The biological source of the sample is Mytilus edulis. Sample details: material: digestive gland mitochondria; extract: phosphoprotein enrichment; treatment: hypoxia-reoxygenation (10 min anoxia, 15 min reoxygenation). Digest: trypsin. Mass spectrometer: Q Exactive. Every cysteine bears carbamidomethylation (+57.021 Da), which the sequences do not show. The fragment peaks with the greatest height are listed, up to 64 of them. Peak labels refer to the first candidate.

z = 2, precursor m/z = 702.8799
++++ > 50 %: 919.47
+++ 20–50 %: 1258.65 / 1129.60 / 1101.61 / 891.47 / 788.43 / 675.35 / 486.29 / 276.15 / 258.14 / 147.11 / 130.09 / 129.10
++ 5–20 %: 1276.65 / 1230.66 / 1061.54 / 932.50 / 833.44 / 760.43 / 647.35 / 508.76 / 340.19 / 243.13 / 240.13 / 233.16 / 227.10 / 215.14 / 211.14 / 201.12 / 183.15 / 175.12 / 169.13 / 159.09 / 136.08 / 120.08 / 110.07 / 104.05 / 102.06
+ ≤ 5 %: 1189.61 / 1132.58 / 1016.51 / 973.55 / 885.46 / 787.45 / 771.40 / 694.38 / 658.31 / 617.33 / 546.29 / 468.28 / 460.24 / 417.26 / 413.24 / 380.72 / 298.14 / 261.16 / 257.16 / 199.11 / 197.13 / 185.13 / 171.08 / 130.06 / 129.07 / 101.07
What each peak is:
y(1) +K: 147.11
y(2) +E: 276.15
y(4) +PL: 486.29
y(5) +M: 617.33
b(2) +FI: 261.16
b(3) +R: 417.26
b(5) +EE: 675.35
b(6) +I: 788.43
b(7) +M: 919.47
b(7)^2: 460.24
b(8)^2 +P: 508.76
b(9) +L: 1129.60
b(10) +E: 1258.65
y(1)-18: 129.10
y(1)-17: 130.09
y(2)-18: 258.14
y(4)-18: 468.28
b(6)-17: 771.40
a(2): 233.16
a(5): 647.35
a(7): 891.47
a(9): 1101.61
a(10): 1230.66
internal PL-28: 183.15
internal PL: 211.14
internal EI-28: 215.14
internal EI: 243.13
internal PLE: 340.19
E immonium: 102.06
M immonium: 104.05
F immonium: 120.08
Candidate: FIREEIMPLEK
How sure: 0.99
Lower-ranked matches: none in contention
Chemical formula: C64H105N15O18S
Calculated mass: 1403.7483 Da
Mass error: -2.2 ppm
Backbone bonds with an ion: 8 of 10
Measured neutral mass: 1403.745 Da